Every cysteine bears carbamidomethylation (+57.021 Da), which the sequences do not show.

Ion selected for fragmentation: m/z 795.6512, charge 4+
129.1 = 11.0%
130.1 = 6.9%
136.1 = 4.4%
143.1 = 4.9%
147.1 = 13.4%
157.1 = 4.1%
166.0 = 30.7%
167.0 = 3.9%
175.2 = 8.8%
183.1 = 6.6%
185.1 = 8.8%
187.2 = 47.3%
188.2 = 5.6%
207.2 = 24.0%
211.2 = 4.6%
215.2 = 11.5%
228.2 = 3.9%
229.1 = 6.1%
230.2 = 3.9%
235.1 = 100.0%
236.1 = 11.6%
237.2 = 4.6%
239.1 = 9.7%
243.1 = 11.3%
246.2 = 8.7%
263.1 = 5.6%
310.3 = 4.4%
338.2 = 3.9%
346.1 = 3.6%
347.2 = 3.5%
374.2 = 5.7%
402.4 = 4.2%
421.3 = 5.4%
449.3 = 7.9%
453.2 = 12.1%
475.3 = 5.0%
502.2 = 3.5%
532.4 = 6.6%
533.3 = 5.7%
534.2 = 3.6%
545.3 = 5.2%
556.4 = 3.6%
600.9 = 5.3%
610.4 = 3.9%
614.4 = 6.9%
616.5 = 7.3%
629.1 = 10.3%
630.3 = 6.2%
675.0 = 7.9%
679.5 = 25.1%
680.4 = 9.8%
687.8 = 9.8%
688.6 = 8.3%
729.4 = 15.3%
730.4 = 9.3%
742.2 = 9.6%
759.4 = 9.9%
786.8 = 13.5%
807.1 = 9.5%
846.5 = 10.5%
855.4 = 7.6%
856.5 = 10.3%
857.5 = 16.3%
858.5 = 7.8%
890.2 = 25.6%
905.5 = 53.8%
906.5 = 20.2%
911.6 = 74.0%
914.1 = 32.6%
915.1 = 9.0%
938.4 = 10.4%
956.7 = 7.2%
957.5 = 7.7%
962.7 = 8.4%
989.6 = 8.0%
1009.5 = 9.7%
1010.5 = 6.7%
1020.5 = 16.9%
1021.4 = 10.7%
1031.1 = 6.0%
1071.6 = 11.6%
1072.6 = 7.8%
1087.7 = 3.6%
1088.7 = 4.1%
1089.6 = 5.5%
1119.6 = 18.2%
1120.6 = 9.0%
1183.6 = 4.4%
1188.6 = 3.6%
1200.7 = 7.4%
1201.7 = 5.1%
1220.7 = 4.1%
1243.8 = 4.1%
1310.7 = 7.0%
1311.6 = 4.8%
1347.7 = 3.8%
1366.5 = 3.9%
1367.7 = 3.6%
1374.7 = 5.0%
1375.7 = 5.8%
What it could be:
#1 TLPHPFVDRDM[Oxidation]VIVADTHVDPEFGTGAVK (prob. 0.99)
PTMs: oxidation on M11
Formula: C142H219N37O44S
Calculated monoisotopic mass: 3178.5757 Da
Explained intensity: 39%
Observed mass: 3178.576 Da
Identified fragments:
129.1	y(1)-H2O
147.1	y(1)
187.2	a(2)
215.2	b(2)
228.2	y(2)-H2O
246.2	y(2)
374.2	y(4)
421.3	a(4)
449.3	b(4)
453.2	y(9)^2
475.3	y(5)
532.4	y(6)
629.1	y(12)^2
679.5	y(7)
680.4	y(7) isotope
687.8	b(18)^3
759.4	b(20)^3
905.5	y(9)
906.5	y(9) isotope
911.6	y(25)^3
962.7	b(17)^2
1020.5	y(10)
1021.4	y(10) isotope
1031.1	b(18)^2
1071.6	b(19)-H2O^2
1119.6	y(11)
1120.6	y(11) isotope

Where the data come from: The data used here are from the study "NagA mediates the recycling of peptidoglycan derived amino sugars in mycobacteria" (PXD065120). The sample material stems from Mycolicibacterium smegmatis. Sample details: material: whole cells; medium: Middlebrook 7H9; time: mid-exponential phase (OD600 0.8); genotype: wild type. Protein cleavage by trypsin. Instrument = Orbitrap Fusion. Fragments were measured at unit resolution, so match them within 0.5 m/z.